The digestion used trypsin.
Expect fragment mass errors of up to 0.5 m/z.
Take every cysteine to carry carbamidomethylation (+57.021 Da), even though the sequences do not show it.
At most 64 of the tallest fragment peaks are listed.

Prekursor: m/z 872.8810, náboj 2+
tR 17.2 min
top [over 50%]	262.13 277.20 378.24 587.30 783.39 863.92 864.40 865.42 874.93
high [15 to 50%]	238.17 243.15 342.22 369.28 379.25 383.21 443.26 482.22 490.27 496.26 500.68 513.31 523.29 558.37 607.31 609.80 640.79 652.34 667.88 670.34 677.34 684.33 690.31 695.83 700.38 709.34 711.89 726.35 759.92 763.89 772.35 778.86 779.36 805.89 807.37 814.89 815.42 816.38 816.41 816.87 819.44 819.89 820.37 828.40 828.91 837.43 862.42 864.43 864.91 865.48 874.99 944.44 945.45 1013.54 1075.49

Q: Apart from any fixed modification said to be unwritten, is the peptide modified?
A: No.

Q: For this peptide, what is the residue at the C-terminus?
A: That is alanine (A).

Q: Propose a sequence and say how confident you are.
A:
  IYTYEMEDLHTCVA: very strong, 99%

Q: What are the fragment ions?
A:
mz,ion
587.30,y_5
277.20,b_2
378.24,b_3
783.39,b_6-H2O
863.92,precursor-H2O^2+
778.86,b_12^2+
828.40,b_13^2+
700.38,y_6
523.29,b_4-H2O
684.33,y_11^2+
1075.49,y_9
816.41,y_13^2+
652.34,b_5-H2O
670.34,b_5
815.42,y_7
944.44,y_8
513.31,a_4

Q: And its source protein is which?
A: Protein SLM4 (SLM4, P38247), residues 107 to 120.

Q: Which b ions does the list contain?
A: b2, b3, b5, b12 and b13.

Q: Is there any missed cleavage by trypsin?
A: No missed sites.